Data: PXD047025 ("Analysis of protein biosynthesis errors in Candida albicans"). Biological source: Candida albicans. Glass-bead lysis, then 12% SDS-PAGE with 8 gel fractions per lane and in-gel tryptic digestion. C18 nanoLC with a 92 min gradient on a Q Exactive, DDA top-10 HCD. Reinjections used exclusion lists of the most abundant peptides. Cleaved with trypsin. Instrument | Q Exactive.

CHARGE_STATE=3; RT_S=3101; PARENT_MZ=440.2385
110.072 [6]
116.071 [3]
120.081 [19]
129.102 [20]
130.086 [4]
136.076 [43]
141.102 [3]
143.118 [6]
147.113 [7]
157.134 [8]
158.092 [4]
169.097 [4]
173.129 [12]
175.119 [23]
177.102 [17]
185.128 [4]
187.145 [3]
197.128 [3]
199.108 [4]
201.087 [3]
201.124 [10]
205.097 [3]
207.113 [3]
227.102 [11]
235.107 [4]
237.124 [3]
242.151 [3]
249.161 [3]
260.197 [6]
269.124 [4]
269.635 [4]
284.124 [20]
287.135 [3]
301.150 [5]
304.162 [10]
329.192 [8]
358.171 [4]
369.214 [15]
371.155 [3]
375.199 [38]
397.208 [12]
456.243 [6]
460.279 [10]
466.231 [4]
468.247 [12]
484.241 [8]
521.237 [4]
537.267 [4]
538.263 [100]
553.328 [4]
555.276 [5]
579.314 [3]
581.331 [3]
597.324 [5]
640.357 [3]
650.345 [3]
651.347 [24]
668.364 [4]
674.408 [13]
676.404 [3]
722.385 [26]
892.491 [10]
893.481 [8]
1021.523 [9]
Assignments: y1 +R = 175.119; y2 +E = 304.162; y3 +A = 375.199; y4 +Y = 538.263; y4++ = 269.635; y5 +I = 651.347; y6 +A = 722.385; y8 +GI = 892.491; b2 +LS = 201.124; b5 +PEG = 484.241; b6 +I = 597.324; b7 +A = 668.364; y1-NH3 = 158.092; y2-NH3 = 287.135; y3-NH3 = 358.171; y4-NH3 = 521.237; b5-H2O = 466.231; b6-H2O = 579.314; a2 = 173.129; a5 = 456.243; int. IA-CO = 157.134; int. IA = 185.128; int. PE-CO = 199.108; int. AE = 201.087; int. YA-CO = 207.113; int. PE = 227.102; int. YA = 235.107; int. GIA = 242.151; int. PEG = 284.124; int. SPEG = 371.155; int. PEGI = 397.208; int. PEGIA = 468.247; int. PEGIAI = 581.331; immonium Y = 136.076
Peptide call: LSPEGIAIYAER
Certainty: firm
Molecular formula: C59H95N15O19
Monoisotopic mass: 1317.6929 Da
Bonds covered: 9 of 11
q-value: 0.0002
From protein: Small ribosomal subunit protein uS3 (RPS3, A0A1D8PSV5)
Position in protein: 80-91
Precursor neutral mass: 1317.694 Da
Residues whose order the peaks leave open: L1-S2, P3-E4